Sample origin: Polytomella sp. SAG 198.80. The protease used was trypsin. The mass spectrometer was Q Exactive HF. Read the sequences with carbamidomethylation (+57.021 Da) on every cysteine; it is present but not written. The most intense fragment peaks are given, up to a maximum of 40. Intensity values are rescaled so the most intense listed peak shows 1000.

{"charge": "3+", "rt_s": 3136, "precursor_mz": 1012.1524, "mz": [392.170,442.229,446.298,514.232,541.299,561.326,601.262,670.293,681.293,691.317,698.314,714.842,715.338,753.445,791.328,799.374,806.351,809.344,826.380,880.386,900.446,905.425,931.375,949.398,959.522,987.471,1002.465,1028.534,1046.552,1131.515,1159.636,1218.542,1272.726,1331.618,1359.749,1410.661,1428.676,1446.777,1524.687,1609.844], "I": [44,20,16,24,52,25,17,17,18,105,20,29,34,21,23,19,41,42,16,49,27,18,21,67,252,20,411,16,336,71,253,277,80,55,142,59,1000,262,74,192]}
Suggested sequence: VAEQLPFDSFSQASVPISEPVDLADCGR (confidence 90%)
Modifications: only the fixed ones
Elemental formula: C132H204N34O46S
Calculated monoisotopic mass: 3033.4390 Da
Mass error: -1.2 ppm
Bond coverage: 11 of 27
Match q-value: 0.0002
From protein: Eukaryotic translation initiation factor 3 subunit 7 (PPAR00522_LOCUS16816, A0A7S0YMD9)
Protein positions: 154-181
Precursor neutral mass: 3033.435 Da
Order not shown by the fragments: V1-L5, P6-D8, F10-V15, P20-V21, L23-D25, C26-R28
What each peak is: 392.170 [y(3)]; 442.229 [int. AEQL]; 541.299 [b(5)]; 601.262 [y(11)-17^2]; 691.317 [y(6)]; 714.842 [y(13)^2]; 715.338 [y(13)^2 M+1]; 799.374 [y(15)-17^2]; 806.351 [y(7)]; 900.446 [b(8)]; 987.471 [b(9)]; 1002.465 [y(9)]; 1131.515 [y(10)]; 1218.542 [y(11)]; 1331.618 [y(12)]; 1410.661 [y(13)-18]; 1428.676 [y(13)]